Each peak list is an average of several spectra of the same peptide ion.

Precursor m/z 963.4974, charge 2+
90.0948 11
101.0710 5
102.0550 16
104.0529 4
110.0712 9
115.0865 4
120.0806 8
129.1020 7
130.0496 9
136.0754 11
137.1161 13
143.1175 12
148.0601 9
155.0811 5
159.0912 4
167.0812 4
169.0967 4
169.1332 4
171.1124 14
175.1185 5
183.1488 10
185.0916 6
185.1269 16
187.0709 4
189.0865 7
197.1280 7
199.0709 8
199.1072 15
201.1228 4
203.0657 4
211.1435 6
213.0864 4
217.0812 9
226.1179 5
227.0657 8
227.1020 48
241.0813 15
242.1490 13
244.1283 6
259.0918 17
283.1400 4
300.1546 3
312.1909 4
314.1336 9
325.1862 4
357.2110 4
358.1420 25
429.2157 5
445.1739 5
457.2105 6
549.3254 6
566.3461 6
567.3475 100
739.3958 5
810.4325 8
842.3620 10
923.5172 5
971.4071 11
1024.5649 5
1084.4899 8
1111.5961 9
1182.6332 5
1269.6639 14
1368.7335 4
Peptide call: LSPEMVSASTLAGDPITAR[Label:13C(6)15N(4)] - 99%
Modifications: a heavy SILAC label on R19; Calculated mass: 1924.9803 Da; Explained intensity: 41%; Backbone bonds with an ion: 12 of 18; Protein's organism: Escherichia coli
Identified fragments: 185.13 (y1), 357.21 (y3), 567.35 (y5), 739.40 (y7), 810.43 (y8), 923.52 (y9), 1024.56 (y10), 1111.60 (y11), 1182.63 (y12), 1269.66 (y13), 1368.73 (y14), 201.12 (b2), 242.15 (internal-LAG), 312.19 (internal-PIT), 314.13 (internal-SPE), 358.14 (internal-PEM), 445.17 (internal-SPEM), 457.21 (internal-PEMV), 102.06 (Imm-E), 104.05 (Imm-M)

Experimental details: The sample was prepared from Escherichia coli. Tandem mass spectra were obtained by HCD.